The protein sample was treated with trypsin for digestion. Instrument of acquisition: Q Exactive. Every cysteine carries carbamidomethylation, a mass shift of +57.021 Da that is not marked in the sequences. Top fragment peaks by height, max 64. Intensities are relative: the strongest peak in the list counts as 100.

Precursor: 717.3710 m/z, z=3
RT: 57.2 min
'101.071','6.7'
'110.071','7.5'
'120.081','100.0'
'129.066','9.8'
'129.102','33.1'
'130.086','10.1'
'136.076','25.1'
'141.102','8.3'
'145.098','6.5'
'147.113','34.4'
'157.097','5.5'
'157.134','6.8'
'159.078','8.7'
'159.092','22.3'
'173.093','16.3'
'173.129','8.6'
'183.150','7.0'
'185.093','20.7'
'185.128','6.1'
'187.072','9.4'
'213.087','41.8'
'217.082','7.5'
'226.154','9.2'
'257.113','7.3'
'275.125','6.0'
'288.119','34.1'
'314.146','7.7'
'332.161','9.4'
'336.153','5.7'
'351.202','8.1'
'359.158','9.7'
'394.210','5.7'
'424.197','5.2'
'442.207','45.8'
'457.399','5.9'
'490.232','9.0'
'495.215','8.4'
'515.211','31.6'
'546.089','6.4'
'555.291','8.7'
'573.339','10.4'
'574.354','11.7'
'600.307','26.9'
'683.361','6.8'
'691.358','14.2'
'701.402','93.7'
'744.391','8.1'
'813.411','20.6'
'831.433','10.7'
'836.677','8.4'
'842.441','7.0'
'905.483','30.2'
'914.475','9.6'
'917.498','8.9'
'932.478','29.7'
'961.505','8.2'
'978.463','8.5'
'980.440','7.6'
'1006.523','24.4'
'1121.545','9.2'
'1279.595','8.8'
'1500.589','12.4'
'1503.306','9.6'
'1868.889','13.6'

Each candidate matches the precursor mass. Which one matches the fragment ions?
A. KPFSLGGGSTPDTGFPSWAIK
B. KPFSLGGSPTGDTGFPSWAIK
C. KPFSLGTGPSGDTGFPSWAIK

Candidate A.

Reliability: 99%
Interpreted peaks:
* 120.081 = immonium F
* 701.402 = y6
* 442.207 = int(PSWA)
* 213.087 = int(PD)
* 147.113 = y1
* 129.102 = y1-H2O
* 905.483 = y8
* 932.478 = b10
* 1006.523 = y9
* 159.092 = immonium W
* 185.093 = int(PS)
* 813.411 = b9-H2O
* 831.433 = b9
* 573.339 = b5
* 130.086 = y1-NH3
* 914.475 = b10-H2O
* 332.161 = int(PFS)
* 226.154 = b2
* 1121.545 = y10
* 555.291 = int(PSWAI)
* 744.391 = b8
* 351.202 = y6++
* 314.146 = int(PFS-H2O)
* 217.082 = int(DT)
* 157.134 = int(AI-CO)
* 185.128 = int(AI)
* 157.097 = int(PS-CO)